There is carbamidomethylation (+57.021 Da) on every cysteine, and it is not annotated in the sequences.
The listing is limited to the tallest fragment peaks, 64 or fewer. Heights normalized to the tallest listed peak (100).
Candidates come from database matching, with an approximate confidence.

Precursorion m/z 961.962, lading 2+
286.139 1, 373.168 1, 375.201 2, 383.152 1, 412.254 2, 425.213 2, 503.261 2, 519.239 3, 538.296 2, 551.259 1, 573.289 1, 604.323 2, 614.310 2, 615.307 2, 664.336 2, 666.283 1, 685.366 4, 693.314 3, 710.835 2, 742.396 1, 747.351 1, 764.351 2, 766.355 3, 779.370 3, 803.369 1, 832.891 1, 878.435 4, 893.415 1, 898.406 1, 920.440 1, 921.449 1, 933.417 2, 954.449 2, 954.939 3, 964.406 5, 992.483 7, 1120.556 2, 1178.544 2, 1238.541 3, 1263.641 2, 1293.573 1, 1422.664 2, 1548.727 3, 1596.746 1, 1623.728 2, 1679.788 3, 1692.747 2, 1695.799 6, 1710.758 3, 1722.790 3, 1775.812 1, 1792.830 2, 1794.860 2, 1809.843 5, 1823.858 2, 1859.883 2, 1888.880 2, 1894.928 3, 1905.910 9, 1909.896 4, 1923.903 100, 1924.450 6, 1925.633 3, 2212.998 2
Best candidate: GVAALCIGGGM[Oxidation]GVAMCVQR
Est. probability: 90%
Modifications: oxidation on M11
Cleavages seen: 6 of 18
Precursor neutral mass: 1921.909 Da
Order not fixed by the main ion series: G1-L5, C6-I7, G9-M11, G12-V13, M15-R19
Marked peaks: b7 685.366; y12 1238.541; y5 693.314; y6 764.351; b5 412.254; b8 742.396; y8 iso1 921.449; y8 920.440

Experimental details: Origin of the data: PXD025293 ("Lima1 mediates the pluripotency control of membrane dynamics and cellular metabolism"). organism=Mus musculus. Experimental condition: treatment: proximity-dependent biotinylation of Lima1 interactors; extract: anti-biotin antibody enrichment of biotinylated peptides. The digesting enzyme was trypsin. MS used: timsTOF Pro. Note that fragments of known charge are reported as if singly charged.